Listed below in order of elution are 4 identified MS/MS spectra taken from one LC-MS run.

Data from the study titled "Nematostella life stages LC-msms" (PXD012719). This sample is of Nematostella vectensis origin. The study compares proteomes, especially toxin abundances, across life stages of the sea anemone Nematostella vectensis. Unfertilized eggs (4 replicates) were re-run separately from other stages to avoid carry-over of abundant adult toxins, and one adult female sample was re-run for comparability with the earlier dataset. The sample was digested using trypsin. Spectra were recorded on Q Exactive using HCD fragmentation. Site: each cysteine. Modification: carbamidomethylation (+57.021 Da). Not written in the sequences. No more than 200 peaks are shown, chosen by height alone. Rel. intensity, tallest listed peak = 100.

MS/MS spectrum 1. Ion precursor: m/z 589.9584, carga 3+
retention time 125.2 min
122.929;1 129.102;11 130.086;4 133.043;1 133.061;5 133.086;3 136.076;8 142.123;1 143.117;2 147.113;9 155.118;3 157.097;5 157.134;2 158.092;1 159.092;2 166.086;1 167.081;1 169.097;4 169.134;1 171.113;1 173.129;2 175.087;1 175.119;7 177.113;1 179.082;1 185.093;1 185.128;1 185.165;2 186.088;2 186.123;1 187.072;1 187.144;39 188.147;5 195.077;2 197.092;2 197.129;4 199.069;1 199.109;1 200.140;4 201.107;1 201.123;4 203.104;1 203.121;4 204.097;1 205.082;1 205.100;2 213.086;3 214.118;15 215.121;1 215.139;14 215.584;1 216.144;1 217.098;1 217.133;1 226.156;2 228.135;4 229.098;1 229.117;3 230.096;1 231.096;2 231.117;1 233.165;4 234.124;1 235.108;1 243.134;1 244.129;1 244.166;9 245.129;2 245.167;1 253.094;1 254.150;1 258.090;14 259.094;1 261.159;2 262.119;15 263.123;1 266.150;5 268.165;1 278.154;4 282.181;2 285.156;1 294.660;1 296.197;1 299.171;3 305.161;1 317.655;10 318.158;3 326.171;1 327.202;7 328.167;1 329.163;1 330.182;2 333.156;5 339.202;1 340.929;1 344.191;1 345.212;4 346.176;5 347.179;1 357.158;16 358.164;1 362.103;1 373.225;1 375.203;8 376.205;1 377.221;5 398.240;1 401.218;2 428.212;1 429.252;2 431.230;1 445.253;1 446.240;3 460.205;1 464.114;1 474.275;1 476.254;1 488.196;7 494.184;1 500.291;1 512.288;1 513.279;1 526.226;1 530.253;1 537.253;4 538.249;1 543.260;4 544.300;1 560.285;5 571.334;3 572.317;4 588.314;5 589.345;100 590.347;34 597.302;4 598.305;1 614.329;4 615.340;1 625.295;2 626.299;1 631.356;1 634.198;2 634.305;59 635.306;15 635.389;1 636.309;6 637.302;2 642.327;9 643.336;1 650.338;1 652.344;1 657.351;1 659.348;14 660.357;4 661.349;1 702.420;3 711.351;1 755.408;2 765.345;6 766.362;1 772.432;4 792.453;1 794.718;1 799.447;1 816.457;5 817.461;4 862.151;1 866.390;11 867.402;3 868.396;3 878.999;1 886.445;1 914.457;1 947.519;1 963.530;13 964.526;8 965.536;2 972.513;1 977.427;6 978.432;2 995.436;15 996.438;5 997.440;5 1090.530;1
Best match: VNLFNAIETMPCVMK as its M+1 isotope
Posterior probability: 99%
PTMs: only the fixed ones
Formula: C77H127N19O22S3
Calculated monoisotopic mass: 1765.8565 Da
Explained intensity: 37%
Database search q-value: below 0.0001
Observed mass: 1766.853 Da (M+1 peak)
Residues whose order the peaks leave open: V1-N2
Annotation: y1-H2O = 129.10, y1-NH3 = 130.09, immonium C(cam) = 133.04, y1 = 147.11, a2 = 186.12, b2-NH3 = 197.09, b2 = 214.12, b2 M+1 = 215.12, y2 = 278.15, internal NAI = 299.17, y5++ = 317.66, y5++ M+1 = 318.16, b3 = 327.20, internal FNA = 333.16, internal PCV = 357.16, internal PCV M+1 = 358.16, internal NLF = 375.20, internal NLF M+1 = 376.21, y3 = 377.22, internal NAIE = 428.21, internal LFNA = 446.24, b4 = 474.28, internal MPCV = 488.20, y4 = 537.25, b5 = 588.31, a6 = 631.36, y5 = 634.31, y5 M+1 = 635.31, y5 M+2 = 636.31, b6-NH3 = 642.33, b6-NH3 M+1 = 643.34, b6 = 659.35, b6 M+1 = 660.36, b7-NH3 = 755.41, y6 = 765.35, b7 = 772.43, y7 = 866.39, y8-H2O = 977.43, y8-H2O M+1 = 978.43, y8 = 995.44, y8 M+1 = 996.44, y8 M+2 = 997.44

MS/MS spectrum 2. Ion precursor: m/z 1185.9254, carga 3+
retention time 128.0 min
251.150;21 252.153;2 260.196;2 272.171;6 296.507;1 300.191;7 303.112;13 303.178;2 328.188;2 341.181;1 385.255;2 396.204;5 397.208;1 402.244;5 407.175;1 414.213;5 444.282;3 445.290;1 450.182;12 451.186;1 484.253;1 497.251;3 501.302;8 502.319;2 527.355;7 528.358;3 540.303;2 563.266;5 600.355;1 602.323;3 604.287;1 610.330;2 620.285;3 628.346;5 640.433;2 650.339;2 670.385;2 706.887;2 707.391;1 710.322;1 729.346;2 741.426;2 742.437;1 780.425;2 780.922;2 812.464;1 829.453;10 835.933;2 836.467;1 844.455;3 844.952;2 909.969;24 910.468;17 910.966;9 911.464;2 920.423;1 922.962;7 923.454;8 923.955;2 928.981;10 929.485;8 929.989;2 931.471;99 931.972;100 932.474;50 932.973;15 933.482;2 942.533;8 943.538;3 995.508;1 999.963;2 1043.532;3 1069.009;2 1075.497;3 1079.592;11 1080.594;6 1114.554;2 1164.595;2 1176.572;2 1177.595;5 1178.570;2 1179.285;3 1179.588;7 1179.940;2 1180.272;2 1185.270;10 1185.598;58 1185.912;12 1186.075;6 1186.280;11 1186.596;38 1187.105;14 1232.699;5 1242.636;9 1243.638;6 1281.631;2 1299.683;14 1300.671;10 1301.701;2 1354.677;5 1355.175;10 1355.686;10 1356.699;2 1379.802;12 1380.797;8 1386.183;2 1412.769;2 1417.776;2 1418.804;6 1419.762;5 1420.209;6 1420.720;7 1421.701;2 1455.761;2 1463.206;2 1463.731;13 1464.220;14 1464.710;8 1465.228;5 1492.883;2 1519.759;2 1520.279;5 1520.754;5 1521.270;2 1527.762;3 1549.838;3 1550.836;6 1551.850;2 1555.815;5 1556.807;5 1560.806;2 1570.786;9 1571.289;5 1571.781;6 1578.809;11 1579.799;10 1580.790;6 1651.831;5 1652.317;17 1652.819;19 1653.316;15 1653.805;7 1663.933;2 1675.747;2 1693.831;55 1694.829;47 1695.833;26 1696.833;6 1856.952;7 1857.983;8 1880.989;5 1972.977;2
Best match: HLYTLSGGDIIN[Deamidated]AMTFSPNRYWLCAAVGPSIK as its M+2 isotope
Posterior probability: 85%
Runners-up: HLYTLSGGDIINAMTFSPN[Deamidated]RYWLCAAVGPSIK as its M+2 isotope [5%]
PTMs: deamidation on N12
Formula: C161H245N41O46S2
Calculated monoisotopic mass: 3552.7534 Da
Explained intensity: 23%
Observed mass: 3554.754 Da (M+2 peak)
Residues whose order the peaks leave open: H1-L2, T4-L5, G7-F16, S17-V27, P29-S30, I31-K32
Annotation for the first candidate: b2 = 251.15, b2 M+1 = 252.15, y2 = 260.20, internal CAA = 303.11, internal VGPS = 341.18, b3-H2O = 396.20, b3-H2O M+1 = 397.21, b3 = 414.21, y4 = 444.28, b4-H2O = 497.25, y5 = 501.30, b5-H2O = 610.33, b5 = 628.35, y16++ = 909.97, y16++ M+1 = 910.47, y16++ M+2 = 910.97, y16++ M+3 = 911.46, prec-NH3+++ = 1179.59, y24-NH3++ = 1354.68, y24-NH3++ M+1 = 1355.18, y24-NH3++ M+2 = 1355.69, y26++ = 1420.21, y26++ M+1 = 1420.72, y27++ = 1463.73, y27++ M+1 = 1464.22, y27++ M+2 = 1464.71, y29++ = 1570.79, y29++ M+1 = 1571.29, y29++ M+2 = 1571.78, y30++ = 1652.32, y30++ M+1 = 1652.82, y30++ M+2 = 1653.32, y30++ M+3 = 1653.81

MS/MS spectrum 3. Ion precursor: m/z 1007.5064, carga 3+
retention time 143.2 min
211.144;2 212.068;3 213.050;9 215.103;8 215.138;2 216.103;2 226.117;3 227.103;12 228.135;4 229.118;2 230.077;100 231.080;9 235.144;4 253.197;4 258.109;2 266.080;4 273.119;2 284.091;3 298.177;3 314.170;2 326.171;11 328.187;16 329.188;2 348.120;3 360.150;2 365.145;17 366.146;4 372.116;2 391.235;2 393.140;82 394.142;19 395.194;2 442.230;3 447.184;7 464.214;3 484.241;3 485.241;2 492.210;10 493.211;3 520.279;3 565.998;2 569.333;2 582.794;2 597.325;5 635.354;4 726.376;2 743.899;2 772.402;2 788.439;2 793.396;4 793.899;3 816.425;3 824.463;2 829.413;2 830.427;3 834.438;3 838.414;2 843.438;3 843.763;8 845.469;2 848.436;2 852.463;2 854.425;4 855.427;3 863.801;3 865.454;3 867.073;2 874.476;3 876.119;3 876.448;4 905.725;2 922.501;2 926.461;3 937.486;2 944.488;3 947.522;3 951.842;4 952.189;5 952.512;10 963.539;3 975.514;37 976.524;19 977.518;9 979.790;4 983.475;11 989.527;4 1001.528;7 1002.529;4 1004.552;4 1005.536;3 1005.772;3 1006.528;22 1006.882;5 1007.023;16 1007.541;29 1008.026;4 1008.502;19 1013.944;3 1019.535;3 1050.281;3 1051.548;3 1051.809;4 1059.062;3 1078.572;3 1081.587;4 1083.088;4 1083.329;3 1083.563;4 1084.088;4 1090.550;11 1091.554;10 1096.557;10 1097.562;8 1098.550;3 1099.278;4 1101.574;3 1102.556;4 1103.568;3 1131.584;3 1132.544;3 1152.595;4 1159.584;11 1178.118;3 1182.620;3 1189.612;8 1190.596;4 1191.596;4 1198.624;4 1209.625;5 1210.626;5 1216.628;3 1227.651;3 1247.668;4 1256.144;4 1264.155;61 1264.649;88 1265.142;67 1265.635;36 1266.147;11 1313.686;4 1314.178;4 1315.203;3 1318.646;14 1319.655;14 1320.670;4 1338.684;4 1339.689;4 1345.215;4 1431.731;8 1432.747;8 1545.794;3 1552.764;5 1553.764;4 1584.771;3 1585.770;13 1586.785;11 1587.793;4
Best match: DNYVPEVSALEQELIEVDPETKEMLK as its M+2 isotope
Posterior probability: 90%
PTMs: none
Formula: C132H212N30O48S
Calculated monoisotopic mass: 3017.4791 Da
Explained intensity: 57%
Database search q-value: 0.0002
Observed mass: 3019.497 Da (M+2 peak)
Residues whose order the peaks leave open: D1-N2, P5-V7, S8-L14, P19-K22, M24-K26
Annotation: b2-H2O = 212.07, b2-NH3 = 213.05, internal VD = 215.10, internal PE = 227.10, internal EV = 229.12, b2 = 230.08, b2 M+1 = 231.08, internal EQ = 258.11, internal ALE = 314.17, internal VPE = 326.17, a3 = 365.15, a3 M+1 = 366.15, y3 = 391.24, b3 = 393.14, b3 M+1 = 394.14, internal ALEQ = 442.23, a4 = 464.21, internal PEVSA = 484.24, internal PEVSA M+1 = 485.24, b4 = 492.21, b4 M+1 = 493.21, y4 = 520.28, internal PEVSAL = 597.33, y23+++ = 876.12, y23+++ M+1 = 876.45, y8 = 975.51, y8 M+1 = 976.52, y9 = 1090.55, y9 M+1 = 1091.55, y19++ = 1101.57, y10 = 1189.61, y22++ = 1264.16, y22++ M+1 = 1264.65, y22++ M+2 = 1265.14, y22++ M+3 = 1265.64, y23++ = 1313.69, y23++ M+1 = 1314.18, y11 = 1318.65, y11 M+1 = 1319.66, y11 M+2 = 1320.67, y12 = 1431.73

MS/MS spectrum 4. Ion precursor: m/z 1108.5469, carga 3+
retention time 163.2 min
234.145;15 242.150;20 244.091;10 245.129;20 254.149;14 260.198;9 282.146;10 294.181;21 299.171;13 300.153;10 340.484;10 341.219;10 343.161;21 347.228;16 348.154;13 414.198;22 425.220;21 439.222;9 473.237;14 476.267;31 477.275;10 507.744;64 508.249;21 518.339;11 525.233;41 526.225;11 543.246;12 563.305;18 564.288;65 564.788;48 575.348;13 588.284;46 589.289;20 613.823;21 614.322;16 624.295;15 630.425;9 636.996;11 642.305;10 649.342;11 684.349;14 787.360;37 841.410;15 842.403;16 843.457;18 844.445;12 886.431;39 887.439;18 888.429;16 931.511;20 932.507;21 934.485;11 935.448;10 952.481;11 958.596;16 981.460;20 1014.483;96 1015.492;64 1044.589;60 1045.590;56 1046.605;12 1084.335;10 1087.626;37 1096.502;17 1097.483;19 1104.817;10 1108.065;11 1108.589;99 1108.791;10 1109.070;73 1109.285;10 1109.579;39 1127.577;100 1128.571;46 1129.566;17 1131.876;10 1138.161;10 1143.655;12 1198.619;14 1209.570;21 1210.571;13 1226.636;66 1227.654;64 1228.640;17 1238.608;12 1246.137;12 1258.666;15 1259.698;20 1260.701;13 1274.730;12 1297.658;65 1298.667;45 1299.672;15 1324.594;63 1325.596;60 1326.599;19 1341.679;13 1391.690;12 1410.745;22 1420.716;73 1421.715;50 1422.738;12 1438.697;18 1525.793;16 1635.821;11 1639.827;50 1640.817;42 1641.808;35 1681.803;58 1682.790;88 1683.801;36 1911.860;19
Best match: ASLERDDVQIVAINDPFIDLDYMVYMFK as its M+3 isotope
Posterior probability: 98%
PTMs: none
Formula: C151H230N34O46S2
Calculated monoisotopic mass: 3319.6145 Da
Explained intensity: 51%
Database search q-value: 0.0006
Observed mass: 3322.619 Da (M+3 peak)
Residues whose order the peaks leave open: A1-D7, N14-D15, P16-I18, L20-D21, Y22-V24, F27-K28
Annotation: internal QI = 242.15, internal PF = 245.13, b3-H2O = 254.15, y2 = 294.18, internal AIN = 299.17, internal VQI = 341.22, internal DVQ = 343.16, internal AIND = 414.20, y3 = 425.22, internal DPFI = 473.24, b9++ = 507.74, b9++ M+1 = 508.25, b10++ = 564.29, b10++ M+1 = 564.79, y4 = 588.28, y4 M+1 = 589.29, b11++ = 613.82, b11++ M+1 = 614.32, b12++ = 649.34, b7 = 787.36, y13++ = 841.41, b8 = 886.43, b8 M+1 = 887.44, y7 = 981.46, b9 = 1014.48, b9 M+1 = 1015.49, b10 = 1127.58, b10 M+1 = 1128.57, b10 M+2 = 1129.57, y9 = 1209.57, y9 M+1 = 1210.57, b11 = 1226.64, b12 = 1297.66, b12 M+1 = 1298.67, b12 M+2 = 1299.67, y10 = 1324.59, y10 M+1 = 1325.60, y10 M+2 = 1326.60, b13 = 1410.75, b15 = 1639.83, b15 M+1 = 1640.82, b15 M+2 = 1641.81, y13 = 1681.80